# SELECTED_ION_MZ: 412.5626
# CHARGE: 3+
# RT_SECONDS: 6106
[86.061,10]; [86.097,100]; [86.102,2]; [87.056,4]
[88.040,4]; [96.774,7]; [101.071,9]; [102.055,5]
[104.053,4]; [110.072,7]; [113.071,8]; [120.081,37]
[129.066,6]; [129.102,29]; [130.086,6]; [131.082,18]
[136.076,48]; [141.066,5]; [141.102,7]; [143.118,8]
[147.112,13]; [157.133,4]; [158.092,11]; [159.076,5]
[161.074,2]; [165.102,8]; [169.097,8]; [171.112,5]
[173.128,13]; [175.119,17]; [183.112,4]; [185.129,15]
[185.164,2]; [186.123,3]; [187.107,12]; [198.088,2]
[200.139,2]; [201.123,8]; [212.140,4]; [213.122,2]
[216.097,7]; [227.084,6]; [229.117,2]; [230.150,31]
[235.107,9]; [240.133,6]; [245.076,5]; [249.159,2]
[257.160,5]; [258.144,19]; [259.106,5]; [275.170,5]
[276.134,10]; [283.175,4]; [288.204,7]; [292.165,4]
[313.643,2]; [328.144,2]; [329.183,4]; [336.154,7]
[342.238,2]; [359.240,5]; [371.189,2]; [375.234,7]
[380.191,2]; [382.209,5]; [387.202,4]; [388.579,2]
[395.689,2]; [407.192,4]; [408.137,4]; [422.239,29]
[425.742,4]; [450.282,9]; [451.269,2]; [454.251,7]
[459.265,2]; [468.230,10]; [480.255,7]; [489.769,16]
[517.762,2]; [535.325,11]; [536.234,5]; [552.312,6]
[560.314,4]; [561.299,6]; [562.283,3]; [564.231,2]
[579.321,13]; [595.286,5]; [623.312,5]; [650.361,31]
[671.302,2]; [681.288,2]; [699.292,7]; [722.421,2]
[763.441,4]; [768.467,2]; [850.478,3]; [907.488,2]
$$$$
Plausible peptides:
1. (cam)-TVAGSIAEFKR, 0.85
Molecular formula: C54H90N16O17
Calculated monoisotopic mass: 1234.6670 Da
Intensity explained: 41%
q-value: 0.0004
Observed mass: 1234.666 Da
Order not shown by the fragments: F9-K10
Matched peaks:
  175.119 y(1)
  450.282 y(3)
  579.321 y(4)
  650.361 y(5)
  763.441 y(6)
  850.478 y(7)
  425.742 y(7) 2+
  907.488 y(8)
  454.251 y(8) 2+
  489.769 y(9) 2+
  159.076 b(1)
  258.144 b(2)
  329.183 b(3)
  158.092 y(1)-NH3
  240.133 b(2)-H2O
  131.082 a(1)
  230.150 a(2)
  198.088 int AGS-H2O
  216.097 int AGS
  86.097 imm L/I
  102.055 imm E
  120.081 imm F

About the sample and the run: Conditions of this sample: organism: Synechococcus; treatment: cyanophage infection. Proteolysis was carried out with trypsin. Precursors were fragmented using HCD; instrument: Q Exactive.